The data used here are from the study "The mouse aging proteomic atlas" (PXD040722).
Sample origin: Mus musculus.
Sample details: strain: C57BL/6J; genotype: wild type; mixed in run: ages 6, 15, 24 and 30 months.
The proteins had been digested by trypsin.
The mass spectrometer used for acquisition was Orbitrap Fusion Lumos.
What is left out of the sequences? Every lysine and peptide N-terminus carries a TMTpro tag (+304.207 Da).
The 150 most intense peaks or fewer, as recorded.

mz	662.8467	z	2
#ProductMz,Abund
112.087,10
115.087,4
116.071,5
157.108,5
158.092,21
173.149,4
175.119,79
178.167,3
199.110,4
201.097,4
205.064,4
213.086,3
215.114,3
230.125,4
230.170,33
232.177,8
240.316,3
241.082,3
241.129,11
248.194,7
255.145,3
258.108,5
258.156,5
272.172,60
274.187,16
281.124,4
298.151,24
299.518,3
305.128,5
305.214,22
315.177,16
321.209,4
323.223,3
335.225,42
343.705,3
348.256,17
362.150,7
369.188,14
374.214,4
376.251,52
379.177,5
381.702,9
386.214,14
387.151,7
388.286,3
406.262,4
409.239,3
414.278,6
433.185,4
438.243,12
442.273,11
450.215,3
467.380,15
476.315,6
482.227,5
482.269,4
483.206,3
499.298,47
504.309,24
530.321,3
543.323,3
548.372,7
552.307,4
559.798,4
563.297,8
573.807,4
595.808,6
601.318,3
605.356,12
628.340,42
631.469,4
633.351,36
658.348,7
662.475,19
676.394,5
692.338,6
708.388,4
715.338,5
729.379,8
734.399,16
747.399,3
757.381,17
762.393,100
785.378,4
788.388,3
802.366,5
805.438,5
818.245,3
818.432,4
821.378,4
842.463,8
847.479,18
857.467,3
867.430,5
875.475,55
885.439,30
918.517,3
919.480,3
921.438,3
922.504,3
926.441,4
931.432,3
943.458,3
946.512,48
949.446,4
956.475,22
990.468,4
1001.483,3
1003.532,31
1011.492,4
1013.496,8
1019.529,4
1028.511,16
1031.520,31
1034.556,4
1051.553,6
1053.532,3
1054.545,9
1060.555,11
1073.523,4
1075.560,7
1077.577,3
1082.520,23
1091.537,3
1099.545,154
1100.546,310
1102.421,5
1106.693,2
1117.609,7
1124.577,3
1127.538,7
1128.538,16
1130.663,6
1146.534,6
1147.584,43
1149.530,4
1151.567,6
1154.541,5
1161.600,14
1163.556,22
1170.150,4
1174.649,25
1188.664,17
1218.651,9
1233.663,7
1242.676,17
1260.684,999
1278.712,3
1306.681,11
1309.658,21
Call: AQEELAGM[+15.9949]R
Certainty: 99%
Monoisotopic mass: 1323.6777 Da | Mass error: +0.8 ppm | Backbone bonds with an ion: 8 of 8 | Protein match: Ankycorbin (Rai14, Q9EP71) | Measured neutral mass: 1323.679 Da
Ions assigned:
| m/z | ion |
|---|---|
| 762.39 | b4 |
| 175.12 | y1 |
| 875.48 | b5 |
| 376.25 | b1 |
| 946.51 | b6 |
| 499.30 | y5-64 |
| 628.34 | y6-64 |
| 633.35 | b3 |
| 1003.53 | b7 |
| 885.44 | y8-64 |
| 504.31 | b2 |
| 305.21 | whole tag |
| 158.09 | y1-17 |
| 847.48 | a5 |
| 757.38 | y7-64 |
| 348.26 | a1 |
| 734.40 | a4 |
| 315.18 | y3-64 |
| 386.21 | y4-64 |
| 605.36 | a3 |
| 112.09 | Imm-R-17 |
| 563.30 | y5 |
| 362.15 | y3-17 |
| 692.34 | y6 |
| 476.32 | a2 |
| 379.18 | y3 |
| 305.13 | y2-17 |
| 258.16 | y2-64 |
| 157.11 | y1-18 |
| 433.19 | y4-17 |
| 821.38 | y7 |
| 949.45 | y8 |
| 918.52 | a6 |
| 450.22 | y4 |
| 931.43 | y8-18 |
| 857.47 | b5-18 |